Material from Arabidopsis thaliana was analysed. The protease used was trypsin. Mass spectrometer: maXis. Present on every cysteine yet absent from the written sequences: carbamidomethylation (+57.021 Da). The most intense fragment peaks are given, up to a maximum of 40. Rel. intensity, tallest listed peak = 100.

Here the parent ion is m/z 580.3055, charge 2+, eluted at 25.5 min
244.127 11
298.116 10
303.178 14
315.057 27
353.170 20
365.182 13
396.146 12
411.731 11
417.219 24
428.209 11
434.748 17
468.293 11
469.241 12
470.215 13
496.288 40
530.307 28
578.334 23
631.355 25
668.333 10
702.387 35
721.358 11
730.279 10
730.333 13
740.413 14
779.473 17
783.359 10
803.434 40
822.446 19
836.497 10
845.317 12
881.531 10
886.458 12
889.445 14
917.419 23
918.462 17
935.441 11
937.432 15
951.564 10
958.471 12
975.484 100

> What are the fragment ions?
ion	m/z
y2	303.178
y3	417.219
y4	530.307
y5	631.355
y6	702.387
y7	803.434
y8	918.462
y9	975.484

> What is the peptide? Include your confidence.
ALGDTATINQR, probability 99%

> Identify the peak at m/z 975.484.
m/z 975.484, ion y9, the last 9 residues (GDTATINQR), charge 1+.

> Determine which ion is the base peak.
The peak at m/z 975.484 is assigned to y9, which represents the last 9 residues (GDTATINQR), charge 1+.

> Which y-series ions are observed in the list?
y2, y3, y4, y5, y6, y7, y8 and y9.